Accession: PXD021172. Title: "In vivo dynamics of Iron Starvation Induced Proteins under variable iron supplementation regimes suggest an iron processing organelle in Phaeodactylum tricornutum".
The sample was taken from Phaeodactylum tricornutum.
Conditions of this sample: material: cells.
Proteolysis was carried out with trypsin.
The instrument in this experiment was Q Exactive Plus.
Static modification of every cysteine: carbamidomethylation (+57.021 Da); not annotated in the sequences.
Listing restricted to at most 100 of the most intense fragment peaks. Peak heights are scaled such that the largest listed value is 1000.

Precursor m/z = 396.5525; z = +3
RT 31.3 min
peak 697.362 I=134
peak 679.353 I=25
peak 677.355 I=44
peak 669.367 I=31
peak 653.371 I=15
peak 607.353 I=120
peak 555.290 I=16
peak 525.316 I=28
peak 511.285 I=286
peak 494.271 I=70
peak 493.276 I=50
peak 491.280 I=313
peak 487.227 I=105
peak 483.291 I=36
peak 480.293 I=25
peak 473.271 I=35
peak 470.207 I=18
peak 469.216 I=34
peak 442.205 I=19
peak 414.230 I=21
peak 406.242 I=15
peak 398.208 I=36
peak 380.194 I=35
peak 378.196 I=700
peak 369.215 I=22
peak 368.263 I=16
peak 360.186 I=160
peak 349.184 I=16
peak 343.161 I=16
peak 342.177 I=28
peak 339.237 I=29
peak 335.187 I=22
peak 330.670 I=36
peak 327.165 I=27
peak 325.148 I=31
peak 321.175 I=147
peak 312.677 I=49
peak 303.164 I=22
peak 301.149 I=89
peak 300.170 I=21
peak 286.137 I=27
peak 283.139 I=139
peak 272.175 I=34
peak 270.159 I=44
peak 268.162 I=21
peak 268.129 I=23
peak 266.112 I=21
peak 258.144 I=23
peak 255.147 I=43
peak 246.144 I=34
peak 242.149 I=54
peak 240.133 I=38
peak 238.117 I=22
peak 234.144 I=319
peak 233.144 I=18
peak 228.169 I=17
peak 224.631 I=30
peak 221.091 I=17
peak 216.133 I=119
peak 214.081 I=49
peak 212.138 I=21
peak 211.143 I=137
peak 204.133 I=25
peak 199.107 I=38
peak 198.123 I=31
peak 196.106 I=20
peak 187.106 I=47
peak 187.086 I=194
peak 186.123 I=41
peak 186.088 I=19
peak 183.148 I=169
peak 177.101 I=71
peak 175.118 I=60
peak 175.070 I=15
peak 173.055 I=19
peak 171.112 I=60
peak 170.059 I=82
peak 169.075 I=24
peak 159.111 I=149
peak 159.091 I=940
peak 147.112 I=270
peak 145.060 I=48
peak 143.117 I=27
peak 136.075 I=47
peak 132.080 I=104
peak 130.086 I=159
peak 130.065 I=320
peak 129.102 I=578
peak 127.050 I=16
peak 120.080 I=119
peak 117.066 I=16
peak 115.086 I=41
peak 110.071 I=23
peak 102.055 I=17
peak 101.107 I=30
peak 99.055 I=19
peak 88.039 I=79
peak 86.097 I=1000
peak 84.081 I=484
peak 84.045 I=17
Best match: DGKPIWLGSSK [99%]
Calculated mass: 1186.6346 Da
Precursor mass error: +0.9 ppm
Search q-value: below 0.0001
From protein: Large ribosomal subunit protein eL24-related N-terminal domain-containing protein (PHATRDRAFT_19152, B7FUP5)
Position in protein: 27-37
Order not fixed by the main ion series: D1-G2, P4-I5
Peak assignments:
mz,ion
84.08,imm K-NH3
86.10,imm L/I
88.04,a1
101.11,imm K
129.10,y1-H2O
130.09,y1-NH3
143.12,internal-LG-CO
145.06,a2
147.11,y1
159.09,imm W
171.11,internal-LG
173.06,b2
175.07,internal-SS
183.15,internal-PI-CO
186.12,internal-GK
211.14,internal-PI
216.13,y2-H2O
234.14,y2
240.13,internal-LGS-H2O
246.14,y5++
258.14,internal-LGS
272.18,internal-IW-CO
283.14,b3-H2O
300.17,internal-IW
301.15,b3
303.16,y3-H2O
321.18,y3
330.67,y6-NH3++
339.24,internal-KPI
349.18,b6++
360.19,y4-H2O
378.20,y4
380.19,b4-H2O
473.27,y5-H2O
483.29,a5
491.28,y5
493.28,b5-H2O
511.29,b5
525.32,internal-KPIW
669.37,a6
677.36,y6
679.35,b6-H2O
697.36,b6